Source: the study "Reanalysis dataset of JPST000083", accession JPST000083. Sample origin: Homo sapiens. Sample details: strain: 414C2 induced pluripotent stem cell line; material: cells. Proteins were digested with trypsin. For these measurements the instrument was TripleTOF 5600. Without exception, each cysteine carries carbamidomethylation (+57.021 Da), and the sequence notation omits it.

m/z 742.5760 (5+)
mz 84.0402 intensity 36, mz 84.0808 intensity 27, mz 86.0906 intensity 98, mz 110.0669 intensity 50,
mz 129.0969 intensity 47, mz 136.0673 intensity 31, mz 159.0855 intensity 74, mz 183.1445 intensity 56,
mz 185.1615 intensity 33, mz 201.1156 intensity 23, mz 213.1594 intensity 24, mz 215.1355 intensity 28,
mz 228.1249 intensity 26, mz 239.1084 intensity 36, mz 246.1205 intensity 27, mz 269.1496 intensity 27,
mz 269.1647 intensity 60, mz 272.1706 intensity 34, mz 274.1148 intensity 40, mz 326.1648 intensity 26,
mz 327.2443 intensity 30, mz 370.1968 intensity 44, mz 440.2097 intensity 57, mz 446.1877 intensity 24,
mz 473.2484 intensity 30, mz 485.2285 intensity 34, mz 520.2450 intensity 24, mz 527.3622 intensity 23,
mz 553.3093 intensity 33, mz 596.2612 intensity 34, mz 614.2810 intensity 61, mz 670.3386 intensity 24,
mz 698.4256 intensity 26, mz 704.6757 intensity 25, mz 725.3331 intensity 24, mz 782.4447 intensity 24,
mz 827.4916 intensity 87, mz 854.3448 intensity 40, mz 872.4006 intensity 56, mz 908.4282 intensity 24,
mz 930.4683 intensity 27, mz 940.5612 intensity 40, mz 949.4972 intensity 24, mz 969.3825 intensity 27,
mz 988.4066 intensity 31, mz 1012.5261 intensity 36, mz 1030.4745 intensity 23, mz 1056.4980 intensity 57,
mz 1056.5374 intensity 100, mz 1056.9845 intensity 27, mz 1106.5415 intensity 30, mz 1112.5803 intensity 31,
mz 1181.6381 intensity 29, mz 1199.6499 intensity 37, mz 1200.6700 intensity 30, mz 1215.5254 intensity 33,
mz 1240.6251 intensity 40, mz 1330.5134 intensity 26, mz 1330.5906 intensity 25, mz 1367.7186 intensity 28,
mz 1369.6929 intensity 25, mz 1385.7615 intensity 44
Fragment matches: 269.1647 (y2 +HL); 485.2285 (y4 +DT); 614.2810 (y5 +E); 1215.5254 (y10); 1330.5134 (y11 +D); 596.2612 (y15+++); 1056.4980 (y18++ +PLD); 704.6757 (y18+++); 327.2443 (b3 +KVV); 527.3622 (b5 +SL); 698.4256 (b7 +NG); 940.5612 (b9 +EL); 1112.5803 (b11 +GD); 1199.6499 (b12 +S); 725.3331 (y6-H2O); 854.3448 (y7-H2O); 969.3825 (y8-H2O); 1181.6381 (b12-H2O); 1367.7186 (b13-H2O); 553.3093 (int PLDNL); 84.0808 (imm K-NH3)
Ranked matches: {"KVVSLNGELGDSWIVPLDNLTKDDLDEEEDTHL": 0.90}
Mods: none; Elemental formula: C161H254N40O60; Precursor error: +10.3 ppm; Intensity explained: 32%; Backbone bonds with an ion: 13 of 32; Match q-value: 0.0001; Taxon: Homo sapiens; Observed mass: 3707.844 Da; Order taken from the database: K1-V3, S4-L5, N6-G7, E8-L9, G10-D11, W13-V15, P16-D18, N19-K22, D24-E28, D30-T31, H32-L33